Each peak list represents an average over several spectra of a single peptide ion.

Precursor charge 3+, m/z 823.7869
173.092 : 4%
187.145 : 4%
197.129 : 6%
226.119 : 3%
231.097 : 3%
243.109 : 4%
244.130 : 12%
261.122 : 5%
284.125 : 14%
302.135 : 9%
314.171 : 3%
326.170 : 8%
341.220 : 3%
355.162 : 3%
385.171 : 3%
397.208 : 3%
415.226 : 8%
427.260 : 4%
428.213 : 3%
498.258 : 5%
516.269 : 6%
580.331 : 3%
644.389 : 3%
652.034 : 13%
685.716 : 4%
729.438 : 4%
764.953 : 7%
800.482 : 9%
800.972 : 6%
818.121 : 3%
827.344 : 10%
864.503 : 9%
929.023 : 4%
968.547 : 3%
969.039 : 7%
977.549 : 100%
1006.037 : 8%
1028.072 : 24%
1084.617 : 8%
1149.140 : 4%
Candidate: ATELTPEQAAAVKPFDRVVITGR
Estimated confidence: 99%
Molecular formula: C109H181N31O34
Monoisotopic mass: 2468.3387 Da
Intensity explained: 65%
Stretches of unproven order: A1-T2, Q8-A9, A11-K13, P14-R23
Ions assigned:
- y18++, 977.55
- y19++, 1028.07
- b3-H2O+, 284.13
- b3+, 302.14
- y16++, 864.50
- y20++, 1084.62
- y18-NH3++, 969.04
- y14++, 764.95
- b5+, 516.27
- b5-H2O+, 498.26
- b2+, 173.09
- y17++, 929.02
- y13++, 729.44
- y21++, 1149.14
- b4-H2O+, 397.21
- internal-TE, 231.10
- y10++, 580.33
- precursor-NH3+++, 818.12
- internal-PEQ, 355.16
- y18-H2O++, 968.55

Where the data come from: The biological source of the sample is Escherichia coli. MS/MS fragmentation: HCD.